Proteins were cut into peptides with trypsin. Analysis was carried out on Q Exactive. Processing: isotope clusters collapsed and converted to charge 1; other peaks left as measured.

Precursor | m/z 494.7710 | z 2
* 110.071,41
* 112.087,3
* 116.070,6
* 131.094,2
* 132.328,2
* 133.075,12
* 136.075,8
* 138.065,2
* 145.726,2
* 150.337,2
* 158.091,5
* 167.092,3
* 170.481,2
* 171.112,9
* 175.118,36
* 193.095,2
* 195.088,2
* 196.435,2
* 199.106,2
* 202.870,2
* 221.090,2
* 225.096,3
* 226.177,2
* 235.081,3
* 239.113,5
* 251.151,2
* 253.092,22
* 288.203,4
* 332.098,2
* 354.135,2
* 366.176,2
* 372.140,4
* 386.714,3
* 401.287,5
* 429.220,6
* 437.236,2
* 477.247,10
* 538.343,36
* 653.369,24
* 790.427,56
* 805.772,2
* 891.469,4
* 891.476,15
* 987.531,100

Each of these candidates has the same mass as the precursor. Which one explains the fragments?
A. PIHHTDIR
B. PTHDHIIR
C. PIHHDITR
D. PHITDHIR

PTHDHIIR, labeled B. Compare the matched b and y ions: 3 for A, 8 for B, 2 for C and 3 for D.

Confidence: 99%
Peak assignments:
ion	m/z
H immonium	110.071
R-NH3 immonium	112.087
y1-NH3	158.091
a2	171.112
y1	175.118
b2	199.106
int HD-CO	225.096
int TH	239.113
int HI	251.151
int HD	253.092
y2	288.203
int DHI	366.176
y6-H2O^2	386.714
y3	401.287
y7-H2O^2	437.236
y4	538.343
y5	653.369
y6	790.427
y7	891.476